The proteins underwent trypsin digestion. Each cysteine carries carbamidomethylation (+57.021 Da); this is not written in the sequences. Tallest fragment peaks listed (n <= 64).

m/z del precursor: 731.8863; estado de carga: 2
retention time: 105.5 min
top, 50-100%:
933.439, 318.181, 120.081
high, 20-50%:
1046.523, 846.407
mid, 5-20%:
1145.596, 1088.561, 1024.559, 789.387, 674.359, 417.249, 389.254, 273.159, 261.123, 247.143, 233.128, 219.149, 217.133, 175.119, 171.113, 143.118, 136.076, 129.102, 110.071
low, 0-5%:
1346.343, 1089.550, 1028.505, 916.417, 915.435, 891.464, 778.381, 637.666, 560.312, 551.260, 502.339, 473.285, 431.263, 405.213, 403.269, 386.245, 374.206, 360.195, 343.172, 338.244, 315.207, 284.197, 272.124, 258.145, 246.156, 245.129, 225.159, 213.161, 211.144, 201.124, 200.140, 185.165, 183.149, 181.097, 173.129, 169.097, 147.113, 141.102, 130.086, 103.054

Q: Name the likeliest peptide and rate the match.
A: GLFVLSGDNSLNAR (99%)

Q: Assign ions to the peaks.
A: Imm-F = 120.08 | a(2) = 143.12 | b(2) = 171.11 | int LS-CO = 173.13 | y(1) = 175.12 | int VL-CO = 185.17 | int LS = 201.12 | int VL = 213.16 | int FV-CO = 219.15 | y(2) = 246.16 | int FV = 247.14 | int LSG = 258.15 | b(3) = 318.18 | y(3)-NH3 = 343.17 | y(3) = 360.20 | a(4) = 389.25 | b(4) = 417.25 | y(4) = 473.29 | y(5) = 560.31 | y(6) = 674.36 | y(8) = 846.41 | y(9)-H2O = 915.44 | y(9)-NH3 = 916.42 | y(9) = 933.44 | y(10)-H2O = 1028.51 | y(10) = 1046.52 | y(11) = 1145.60

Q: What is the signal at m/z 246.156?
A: m/z 246.156 is assigned as y(2), that is, the last 2 residues (AR), charge 1+.

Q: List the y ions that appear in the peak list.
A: y1, y2, y3, y4, y5, y6, y8, y9, y10 and y11.